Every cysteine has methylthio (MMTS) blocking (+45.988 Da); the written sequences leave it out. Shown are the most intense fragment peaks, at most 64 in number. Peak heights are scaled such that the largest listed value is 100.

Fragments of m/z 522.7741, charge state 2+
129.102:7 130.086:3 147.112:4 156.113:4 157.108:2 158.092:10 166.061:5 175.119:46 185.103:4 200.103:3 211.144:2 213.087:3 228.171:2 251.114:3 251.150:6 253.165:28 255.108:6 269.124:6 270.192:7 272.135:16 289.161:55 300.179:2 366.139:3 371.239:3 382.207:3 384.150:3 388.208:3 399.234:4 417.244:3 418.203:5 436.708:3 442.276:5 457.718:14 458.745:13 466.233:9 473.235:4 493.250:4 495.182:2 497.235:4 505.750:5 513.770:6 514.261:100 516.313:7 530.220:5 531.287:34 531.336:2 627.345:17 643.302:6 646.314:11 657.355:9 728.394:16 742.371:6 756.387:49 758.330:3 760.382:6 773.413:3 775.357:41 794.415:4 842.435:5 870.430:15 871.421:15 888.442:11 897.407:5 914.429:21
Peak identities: 157.108 -> y1-18 | 158.092 -> y1-17 | 175.119 -> y1 | 253.165 -> b2-17 | 270.192 -> b2 | 272.135 -> y2-17 | 289.161 -> y2 | 371.239 -> a3 | 382.207 -> b3-17 | 399.234 -> b3 | 418.203 -> y3 | 457.718 -> y7-17^2 | 466.233 -> y7^2 | 497.235 -> b4-17 | 513.770 -> p-18^2 | 514.261 -> b4 | 531.287 -> y4 | 627.345 -> b5 | 646.314 -> y5 | 728.394 -> a6 | 756.387 -> b6 | 758.330 -> y6-17 | 775.357 -> y6 | 842.435 -> a7 | 870.430 -> b7 | 914.429 -> y7-17
Top hit: IREDLENR
Estimated probability: 0.99
Not ruled out: none
PTMs: none; Explained intensity: 74%; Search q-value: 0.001; Measured neutral mass: 1043.534 Da; Stretches of unproven order: none

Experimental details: The biological source of the sample is Marchantia polymorpha. The proteins underwent trypsin digestion. Peptides were fragmented with HCD and the spectra were recorded on Orbitrap Exploris 480.